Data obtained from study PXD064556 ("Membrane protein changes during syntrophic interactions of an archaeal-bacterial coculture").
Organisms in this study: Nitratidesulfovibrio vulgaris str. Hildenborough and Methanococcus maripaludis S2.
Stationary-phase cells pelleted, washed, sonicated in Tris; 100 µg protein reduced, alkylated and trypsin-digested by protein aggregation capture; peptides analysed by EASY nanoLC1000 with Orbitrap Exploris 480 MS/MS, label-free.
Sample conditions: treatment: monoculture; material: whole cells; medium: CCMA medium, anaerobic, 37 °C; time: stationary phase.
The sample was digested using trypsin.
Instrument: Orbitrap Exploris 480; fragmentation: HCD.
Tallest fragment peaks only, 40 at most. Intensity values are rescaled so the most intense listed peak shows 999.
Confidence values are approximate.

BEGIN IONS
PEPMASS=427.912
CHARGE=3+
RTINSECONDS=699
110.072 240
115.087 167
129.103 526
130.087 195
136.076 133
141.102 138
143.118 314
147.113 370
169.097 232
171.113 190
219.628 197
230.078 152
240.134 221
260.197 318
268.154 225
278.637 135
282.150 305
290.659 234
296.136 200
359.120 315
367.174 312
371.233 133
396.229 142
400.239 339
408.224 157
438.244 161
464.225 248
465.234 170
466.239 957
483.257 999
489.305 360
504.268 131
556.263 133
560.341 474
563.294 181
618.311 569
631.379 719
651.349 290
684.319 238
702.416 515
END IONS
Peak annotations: y1+ +K 147.113; y2+ +L 260.197; y4+ +TQ 489.305; y5+ +A 560.341; y6+ +A 631.379; y7+ +A 702.416; y8++ +P 400.239; b5+ 483.257; b6++ +P 290.659; b7+ +A 651.349; y1-H2O+ 129.103; y1-NH3+ 130.087; y3-NH3+ 371.233; internal PA-CO 141.102; internal PA 169.097; internal PAA 240.134; internal PAAPA 408.224
Peptide: DKPAAPAAATQLK - near certain, 99%
Protein match: S-layer protein (slp, Q6M088); Cleavage: one end was not made by the enzyme